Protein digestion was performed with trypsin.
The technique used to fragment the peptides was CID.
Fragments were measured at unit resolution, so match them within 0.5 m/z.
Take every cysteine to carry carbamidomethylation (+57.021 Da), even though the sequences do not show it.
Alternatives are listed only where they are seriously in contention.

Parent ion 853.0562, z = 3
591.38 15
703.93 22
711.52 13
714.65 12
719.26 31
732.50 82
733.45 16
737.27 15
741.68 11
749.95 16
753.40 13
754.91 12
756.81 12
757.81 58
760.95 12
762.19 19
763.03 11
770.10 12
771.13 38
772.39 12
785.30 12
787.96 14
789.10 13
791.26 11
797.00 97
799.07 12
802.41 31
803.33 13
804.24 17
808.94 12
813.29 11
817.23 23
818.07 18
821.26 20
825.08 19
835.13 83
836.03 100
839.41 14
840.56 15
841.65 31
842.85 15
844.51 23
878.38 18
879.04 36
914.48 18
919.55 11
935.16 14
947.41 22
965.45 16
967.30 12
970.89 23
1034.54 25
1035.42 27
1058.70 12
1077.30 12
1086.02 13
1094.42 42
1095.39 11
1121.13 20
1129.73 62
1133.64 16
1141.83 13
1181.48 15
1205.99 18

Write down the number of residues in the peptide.
The peptide is 23 residues long.

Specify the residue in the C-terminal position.
That is lysine (K).

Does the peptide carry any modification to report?
No, none.

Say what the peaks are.
  703.93 y12++
  719.26 y6
  732.50 y13++
  785.30 b8-NH3
  797.00 y14++
  802.41 b8
  803.33 b8 M+1
  878.38 y15++
  947.41 y8
  965.45 b9
  970.89 y17++
  1034.54 y9
  1035.42 y18++
  1094.42 b10
  1095.39 b10 M+1
  1129.73 y20++
  1181.48 y10
  1205.99 b22++

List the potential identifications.
DAISTENAYEGPQFSDLDESLQK
Reliability: firm, 99%
Alternatives: none in contention